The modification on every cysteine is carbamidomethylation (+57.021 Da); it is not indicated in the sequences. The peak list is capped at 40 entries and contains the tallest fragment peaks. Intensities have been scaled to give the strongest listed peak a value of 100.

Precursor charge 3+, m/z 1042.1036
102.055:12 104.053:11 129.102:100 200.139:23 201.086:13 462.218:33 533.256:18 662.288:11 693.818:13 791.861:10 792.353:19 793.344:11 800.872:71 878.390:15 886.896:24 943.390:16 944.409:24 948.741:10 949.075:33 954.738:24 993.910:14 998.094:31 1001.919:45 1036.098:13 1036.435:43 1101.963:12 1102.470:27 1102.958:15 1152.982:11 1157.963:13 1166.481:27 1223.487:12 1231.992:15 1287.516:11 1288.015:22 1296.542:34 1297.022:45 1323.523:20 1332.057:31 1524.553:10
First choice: QMERLERENAEVDGDDDAEEMEAKAED
Confidence: 0.90
Other possibilities: nothing close
Modified residues: none; Matched intensity: 68%; Backbone bonds with an ion: 10 of 26; Protein match: Eukaryotic translation initiation factor 2 subunit 1 (EIF2S1, P05198); Protein positions: 289-315; Organism: Homo sapiens
Peak assignments:
immonium E 102.055
immonium M 104.053
internal AK 200.139
internal AE 201.086
y4 462.218
y5 533.256
y6 662.288
b11^2+ 693.818
b13-18^2+ 791.861
b13-17^2+ 792.353
y7 793.344
b13^2+ 800.872
b15-17^2+ 878.390
b15^2+ 886.896
b16^2+ 944.409
b17^2+ 1001.919
precursor-18^3+ 1036.098
precursor-17^3+ 1036.435
b19^2+ 1101.963
b19^2+ iso1 1102.470
b20-17^2+ 1157.963
b20^2+ 1166.481
b21-17^2+ 1223.487
b21^2+ 1231.992
b22-18^2+ 1287.516
b22-17^2+ 1288.015
b22^2+ 1296.542
b23-17^2+ 1323.523
b23^2+ 1332.057
y14 1524.553

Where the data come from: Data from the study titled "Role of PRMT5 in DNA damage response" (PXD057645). The analysed material came from Homo sapiens. Proteins were digested with trypsin. Acquisition details: instrument Orbitrap Exploris 240, fragmentation HCD.